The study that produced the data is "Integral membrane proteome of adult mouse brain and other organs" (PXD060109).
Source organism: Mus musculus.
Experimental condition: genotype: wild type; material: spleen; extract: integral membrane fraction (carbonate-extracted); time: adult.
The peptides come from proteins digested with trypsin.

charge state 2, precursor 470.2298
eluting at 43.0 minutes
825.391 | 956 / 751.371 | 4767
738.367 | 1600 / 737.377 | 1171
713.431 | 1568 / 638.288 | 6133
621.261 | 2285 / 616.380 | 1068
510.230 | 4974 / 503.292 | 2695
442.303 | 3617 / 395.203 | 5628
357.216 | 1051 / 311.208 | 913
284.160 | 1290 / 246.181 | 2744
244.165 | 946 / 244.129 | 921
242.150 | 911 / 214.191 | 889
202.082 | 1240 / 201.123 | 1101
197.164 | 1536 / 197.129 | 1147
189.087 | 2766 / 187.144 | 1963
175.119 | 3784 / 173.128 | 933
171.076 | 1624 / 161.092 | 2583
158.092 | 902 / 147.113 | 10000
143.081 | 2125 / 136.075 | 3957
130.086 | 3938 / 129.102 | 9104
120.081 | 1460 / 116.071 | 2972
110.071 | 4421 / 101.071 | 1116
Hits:
1) STLQDYGR, probability 0.99
Mods: none
Formula: C39H62N12O15
Theoretical neutral mass: 938.4458 Da
Error: -0.8 ppm
Explained intensity: 40%
Cleavages seen: 5 of 7
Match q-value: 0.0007
Residues whose order the peaks leave open: S1-T2, Y6-G7
Matched peaks: 638.288 = y5, 395.203 = y3, 510.230 = y4, 751.371 = y6, 136.075 = imm Y, 175.119 = y1, 189.087 = b2, 161.092 = a2, 621.261 = y5-NH3, 171.076 = b2-H2O, 284.160 = b3-H2O, 101.071 = imm Q, 158.092 = y1-NH3